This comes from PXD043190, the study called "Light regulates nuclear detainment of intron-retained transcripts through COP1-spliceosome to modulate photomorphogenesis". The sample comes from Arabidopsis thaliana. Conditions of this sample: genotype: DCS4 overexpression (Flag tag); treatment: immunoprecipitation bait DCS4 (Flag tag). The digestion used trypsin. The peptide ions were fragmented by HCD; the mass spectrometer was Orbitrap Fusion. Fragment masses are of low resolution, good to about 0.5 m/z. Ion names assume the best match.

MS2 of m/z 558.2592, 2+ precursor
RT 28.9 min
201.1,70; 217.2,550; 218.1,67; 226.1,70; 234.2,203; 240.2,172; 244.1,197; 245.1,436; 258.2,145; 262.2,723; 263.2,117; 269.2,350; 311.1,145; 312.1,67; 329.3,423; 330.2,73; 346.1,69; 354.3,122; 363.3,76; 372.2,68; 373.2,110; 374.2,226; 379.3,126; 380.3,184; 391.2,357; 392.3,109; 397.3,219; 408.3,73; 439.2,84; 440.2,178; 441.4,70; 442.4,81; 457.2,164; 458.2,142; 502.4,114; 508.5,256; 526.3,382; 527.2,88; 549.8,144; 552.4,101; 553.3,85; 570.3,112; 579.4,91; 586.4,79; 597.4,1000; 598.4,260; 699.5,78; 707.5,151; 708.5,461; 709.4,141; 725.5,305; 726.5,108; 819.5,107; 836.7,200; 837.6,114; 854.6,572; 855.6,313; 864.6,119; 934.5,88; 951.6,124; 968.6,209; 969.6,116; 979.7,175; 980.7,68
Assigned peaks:
  269.2 y2+
  397.3 y3+
  526.3 y4+
  597.4 y5+
  725.5 y6+
  854.6 y7+
  968.6 y8+
  262.2 b2+
  391.2 b3+
  379.3 y3-H2O+
  380.3 y3-NH3+
  579.4 y5-H2O+
  707.5 y6-H2O+
  244.1 b2-H2O+
  245.1 b2-NH3+
  373.2 b3-H2O+
  374.2 b3-NH3+
  502.4 b4-NH3+
  234.2 a2+
  392.3 b3+ M+1
  527.2 y4+ M+1
  598.4 y5+ M+1
  726.5 y6+ M+1
  855.6 y7+ M+1
  969.6 y8+ M+1
Candidates, best first:
- FNEQAEQIH	99%
Modified residues: none; Chemical formula: C48H70N14O17; Theoretical neutral mass: 1114.5043 Da; Mass error: -0.4 ppm; Matched intensity: 56%; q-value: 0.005; Peptide ends: one end was not made by the enzyme